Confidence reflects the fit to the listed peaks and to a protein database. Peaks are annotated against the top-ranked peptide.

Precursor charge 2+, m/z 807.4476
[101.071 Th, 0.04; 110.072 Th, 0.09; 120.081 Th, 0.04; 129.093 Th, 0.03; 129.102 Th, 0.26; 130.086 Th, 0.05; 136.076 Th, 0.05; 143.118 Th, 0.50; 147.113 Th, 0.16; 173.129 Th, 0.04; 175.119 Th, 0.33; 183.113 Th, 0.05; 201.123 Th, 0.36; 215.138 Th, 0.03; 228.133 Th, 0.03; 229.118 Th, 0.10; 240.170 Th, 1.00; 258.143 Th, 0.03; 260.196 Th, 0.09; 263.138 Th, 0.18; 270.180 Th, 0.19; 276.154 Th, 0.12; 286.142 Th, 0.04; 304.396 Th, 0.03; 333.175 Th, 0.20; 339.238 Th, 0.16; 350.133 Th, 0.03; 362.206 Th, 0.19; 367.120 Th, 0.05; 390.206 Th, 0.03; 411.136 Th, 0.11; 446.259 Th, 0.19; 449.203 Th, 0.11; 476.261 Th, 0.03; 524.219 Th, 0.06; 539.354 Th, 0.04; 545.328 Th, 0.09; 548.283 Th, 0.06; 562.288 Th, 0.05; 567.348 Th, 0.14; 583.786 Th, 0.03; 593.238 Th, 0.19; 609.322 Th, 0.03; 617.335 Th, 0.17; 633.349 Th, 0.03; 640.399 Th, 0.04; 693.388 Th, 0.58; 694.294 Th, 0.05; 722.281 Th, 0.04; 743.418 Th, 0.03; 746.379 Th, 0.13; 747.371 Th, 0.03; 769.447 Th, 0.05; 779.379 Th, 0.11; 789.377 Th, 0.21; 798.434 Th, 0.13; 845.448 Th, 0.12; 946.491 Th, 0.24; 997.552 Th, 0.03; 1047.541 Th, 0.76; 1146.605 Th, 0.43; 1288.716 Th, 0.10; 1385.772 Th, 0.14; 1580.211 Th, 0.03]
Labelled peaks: y(1) 175.119; y(3) 390.206; y(5) 617.335; y(6) 746.379; y(7) 845.448; y(8) 946.491; y(9) 1047.541; y(10) 1146.605; y(11) 1288.716; y(12) 1385.772; y(12)^2+ 693.388; b(2) 229.118; b(5) 567.348; b(7) 769.447; b(9) 997.552; a(2) 201.123; a(5) 539.354; p-18^2+ 798.434; internal VQ 228.133; internal PK(me) 240.170; internal VPK(me) 339.238; internal PK(me)VTTV 640.399; Q immonium 101.071
Likeliest peptide: EVPK(me)VTTVEVQSQR
Probability correct: 90%
Mods: methylation on K4; Elemental formula: C69H120N20O24; Mass error: +1.4 ppm; Bond coverage: 10 of 13; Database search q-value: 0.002; Neutral mass: 1612.881 Da; Order not shown by the fragments: E1-V2, V10-Q11, S12-Q13

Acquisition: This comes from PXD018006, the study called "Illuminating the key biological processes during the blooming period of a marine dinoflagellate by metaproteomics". The sample derives from Prorocentrum donghaiense. Trypsin digestion, Strata-X C18 desalting, high-pH reversed-phase fractionation into 10 fractions, each analysed twice by nano-LC-MS/MS on a Q Exactive HF, data-dependent top-30 acquisition, label-free. Conditions of this sample: material: cells (field phytoplankton); setting: coastal sea, dinoflagellate bloom area; extract: tryptic peptides, high-pH reversed-phase fraction. The peptides come from proteins digested with trypsin. Acquisition: HCD on Q Exactive HF.